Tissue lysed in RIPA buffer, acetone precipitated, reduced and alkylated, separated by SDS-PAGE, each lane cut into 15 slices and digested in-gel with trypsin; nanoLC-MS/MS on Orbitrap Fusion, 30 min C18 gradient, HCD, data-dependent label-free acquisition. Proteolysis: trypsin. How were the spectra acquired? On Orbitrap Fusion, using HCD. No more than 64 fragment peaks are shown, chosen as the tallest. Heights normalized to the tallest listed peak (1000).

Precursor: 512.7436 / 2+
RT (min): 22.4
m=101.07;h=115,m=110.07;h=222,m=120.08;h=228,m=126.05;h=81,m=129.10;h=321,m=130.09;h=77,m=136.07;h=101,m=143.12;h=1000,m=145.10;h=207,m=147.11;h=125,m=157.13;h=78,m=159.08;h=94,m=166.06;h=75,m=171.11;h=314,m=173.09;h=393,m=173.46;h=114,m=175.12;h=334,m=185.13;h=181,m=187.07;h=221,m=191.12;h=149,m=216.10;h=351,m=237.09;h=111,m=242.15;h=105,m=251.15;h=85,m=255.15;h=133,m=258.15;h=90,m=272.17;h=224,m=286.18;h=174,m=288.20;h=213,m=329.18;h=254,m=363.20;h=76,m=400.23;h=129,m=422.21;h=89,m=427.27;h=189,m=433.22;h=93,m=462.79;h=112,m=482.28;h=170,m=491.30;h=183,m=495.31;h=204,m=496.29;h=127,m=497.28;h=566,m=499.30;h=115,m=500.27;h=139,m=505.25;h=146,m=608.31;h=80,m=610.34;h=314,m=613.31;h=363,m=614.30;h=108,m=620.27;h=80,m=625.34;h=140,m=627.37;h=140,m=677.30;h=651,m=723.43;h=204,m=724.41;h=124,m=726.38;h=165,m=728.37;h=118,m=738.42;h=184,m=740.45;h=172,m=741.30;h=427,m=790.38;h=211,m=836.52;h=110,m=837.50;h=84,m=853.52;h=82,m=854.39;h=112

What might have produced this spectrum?
GIIGDM[Oxidation]M[Oxidation]QK (near certain, 98%)

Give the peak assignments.
147.11 -> y1, 422.21 -> y3, 741.30 -> y6, 171.11 -> b2, 129.10 -> y1-H2O, 130.09 -> y1-NH3, 258.15 -> y2-NH3, 620.27 -> y5-CH4SO, 677.30 -> y6-CH4SO, 790.38 -> y7-CH4SO, 143.12 -> a2, 101.07 -> immonium Q